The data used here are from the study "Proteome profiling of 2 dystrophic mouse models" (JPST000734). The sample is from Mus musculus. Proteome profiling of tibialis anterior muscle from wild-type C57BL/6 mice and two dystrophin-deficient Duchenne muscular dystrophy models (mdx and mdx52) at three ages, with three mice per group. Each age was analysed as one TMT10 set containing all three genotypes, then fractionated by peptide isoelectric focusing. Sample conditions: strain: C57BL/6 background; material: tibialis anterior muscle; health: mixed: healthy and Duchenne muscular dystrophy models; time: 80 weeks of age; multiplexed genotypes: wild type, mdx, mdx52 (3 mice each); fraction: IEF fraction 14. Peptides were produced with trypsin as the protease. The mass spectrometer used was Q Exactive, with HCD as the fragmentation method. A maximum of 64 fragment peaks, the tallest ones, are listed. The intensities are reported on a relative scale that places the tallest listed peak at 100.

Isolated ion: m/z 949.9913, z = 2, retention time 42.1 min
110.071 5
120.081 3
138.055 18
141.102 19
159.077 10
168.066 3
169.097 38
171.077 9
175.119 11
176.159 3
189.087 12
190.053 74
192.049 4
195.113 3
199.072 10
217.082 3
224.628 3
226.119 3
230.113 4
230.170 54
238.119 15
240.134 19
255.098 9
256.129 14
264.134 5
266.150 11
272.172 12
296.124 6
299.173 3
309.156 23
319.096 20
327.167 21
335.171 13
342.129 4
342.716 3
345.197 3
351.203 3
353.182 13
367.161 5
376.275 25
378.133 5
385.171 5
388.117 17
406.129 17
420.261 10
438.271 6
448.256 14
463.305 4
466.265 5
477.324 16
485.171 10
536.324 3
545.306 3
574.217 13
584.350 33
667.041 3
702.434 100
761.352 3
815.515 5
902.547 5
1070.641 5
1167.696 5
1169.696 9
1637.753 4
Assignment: (ac)-M(ox)ESPAASPPASLPQTK(tmt)
Est. probability: 0.99
Next best: none
PTMs: acetylation on the N-terminus, oxidation on M1 and a TMT 6/10/11-plex tag on K16
Chemical formula: C79[13C]4H136N19[15N]O28S
Error: +1.2 ppm
Explained intensity: 79%
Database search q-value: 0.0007
Protein match: Dual specificity mitogen-activated protein kinase kinase 3 (Map2k3, O09110)
Observed mass: 1897.968 Da
Fragment ions:
| m/z | ion |
|---|---|
| 141.102 | int(PA-CO) |
| 159.077 | int(AS) |
| 169.097 | int(PA) |
| 189.087 | int(ES-CO) |
| 190.053 | b1 |
| 195.113 | int(PP) |
| 199.072 | int(ES-H2O) |
| 217.082 | int(ES) |
| 226.119 | int(PQ) |
| 230.113 | int(QT) |
| 230.170 | intact tag |
| 238.119 | int(SPA-H2O) |
| 240.134 | int(PAA) |
| 255.098 | b2-CH4SO |
| 256.129 | int(SPA) |
| 266.150 | int(PPA) |
| 309.156 | int(PQT-H2O) |
| 319.096 | b2 |
| 327.167 | int(PQT) |
| 342.129 | b3-CH4SO |
| 353.182 | int(ASPP) |
| 376.275 | y1 |
| 378.133 | a3 |
| 385.171 | int(ESPA) |
| 388.117 | b3-H2O |
| 406.129 | b3 |
| 466.265 | int(PPASL) |
| 477.324 | y2 |
| 485.171 | b4-H2O |
| 574.217 | b5 |
| 584.350 | y9++ |
| 702.434 | y4 |
| 815.515 | y5 |
| 902.547 | y6 |
| 1070.641 | y8 |
| 1167.696 | y9 |